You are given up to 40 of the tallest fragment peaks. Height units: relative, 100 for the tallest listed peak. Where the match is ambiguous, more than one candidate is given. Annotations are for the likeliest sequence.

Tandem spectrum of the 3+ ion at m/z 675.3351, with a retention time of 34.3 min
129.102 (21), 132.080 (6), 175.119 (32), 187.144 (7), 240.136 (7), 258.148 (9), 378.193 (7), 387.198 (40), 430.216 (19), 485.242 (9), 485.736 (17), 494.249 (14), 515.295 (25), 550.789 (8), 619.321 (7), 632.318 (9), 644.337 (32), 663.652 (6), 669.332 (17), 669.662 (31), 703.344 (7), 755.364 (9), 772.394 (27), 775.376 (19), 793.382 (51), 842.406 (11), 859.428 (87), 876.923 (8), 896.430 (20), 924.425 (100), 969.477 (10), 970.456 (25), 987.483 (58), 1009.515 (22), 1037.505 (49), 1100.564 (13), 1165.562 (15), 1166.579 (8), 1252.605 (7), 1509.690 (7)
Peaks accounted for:
b8: 924.425
y7: 859.428
y8: 987.483
b7: 793.382
b9: 1037.505
y3: 387.198
y5: 644.337
y1: 175.119
prec-NH3³⁺: 669.662
y6: 772.394
y8-NH3: 970.456
y4: 515.295
a9: 1009.515
a8: 896.430
b7-H2O: 775.376
y7²⁺: 430.216
prec-H2O³⁺: 669.332
y8-NH3²⁺: 485.736
b10: 1165.562
y8²⁺: 494.249
y9: 1100.564
y7-NH3: 842.406
y8-H2O: 969.477
b13²⁺: 755.364
y4²⁺: 258.148
y16³⁺: 632.318
y8-H2O²⁺: 485.242
y9²⁺: 550.789
b5: 619.321
b11: 1252.605
b13: 1509.690
y12²⁺: 703.344
y6-NH3²⁺: 378.193
Interpretation: ERYGISSMIQSQEKPDR 99%
Chemical formula: C84H138N26O30S
Calculated monoisotopic mass: 2022.9793 Da
Precursor error: +2.1 ppm
Share of listed intensity explained: 93%
Bonds covered: 11 of 16
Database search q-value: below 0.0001
Measured neutral mass: 2022.983 Da

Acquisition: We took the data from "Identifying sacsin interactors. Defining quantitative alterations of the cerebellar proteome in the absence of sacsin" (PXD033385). Organisms in this study: Homo sapiens and Mus musculus. Experimental condition: strain: C57BL/6; material: cerebellum; genotype: wild type; extract: whole tissue lysate (8 M urea); method: Orbitrap Exploris 480. Peptides were generated by digestion with trypsin. MS2 fragmentation method: HCD.